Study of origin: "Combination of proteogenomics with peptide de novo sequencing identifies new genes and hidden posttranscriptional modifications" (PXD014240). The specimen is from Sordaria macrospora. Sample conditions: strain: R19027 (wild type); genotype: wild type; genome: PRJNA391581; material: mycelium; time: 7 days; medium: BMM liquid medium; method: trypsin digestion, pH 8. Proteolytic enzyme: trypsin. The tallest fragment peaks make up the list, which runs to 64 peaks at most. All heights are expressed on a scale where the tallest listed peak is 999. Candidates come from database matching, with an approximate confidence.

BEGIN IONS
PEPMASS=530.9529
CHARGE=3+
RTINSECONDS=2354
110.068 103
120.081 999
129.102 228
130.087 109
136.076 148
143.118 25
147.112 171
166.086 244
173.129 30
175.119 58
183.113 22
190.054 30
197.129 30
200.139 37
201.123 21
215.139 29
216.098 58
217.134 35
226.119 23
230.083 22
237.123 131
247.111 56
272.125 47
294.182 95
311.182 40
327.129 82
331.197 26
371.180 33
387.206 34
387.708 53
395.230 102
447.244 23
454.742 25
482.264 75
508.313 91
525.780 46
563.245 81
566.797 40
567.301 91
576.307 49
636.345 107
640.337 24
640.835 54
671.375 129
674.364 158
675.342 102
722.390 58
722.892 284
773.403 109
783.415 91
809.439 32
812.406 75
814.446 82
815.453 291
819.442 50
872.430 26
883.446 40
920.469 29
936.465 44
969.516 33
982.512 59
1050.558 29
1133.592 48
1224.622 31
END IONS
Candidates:
1. FPGRPVEHYLTFK, 0.99
Precursor mass error: +0.9 ppm
Protein match: sphingolipid C(9)-methyltransferase (SMACR_02133, A0A8S8ZW78)
Protein positions: 118-130
Residues the ladder does not order: P2-R4, P5-E7
Identified fragments: 120.081 = imm F, 129.102 = y1-H2O, 130.087 = y1-NH3, 136.076 = imm Y, 147.112 = y1, 197.129 = int PV, 215.139 = int LT, 217.134 = a2, 294.182 = y2, 311.182 = int PGR, 395.230 = y3, 508.313 = y4, 567.301 = y9(2+), 636.345 = y10-H2O(2+), 640.337 = b11-H2O(2+), 671.375 = y5, 722.390 = y12(2+), 783.415 = b7, 920.469 = b8, 1133.592 = y9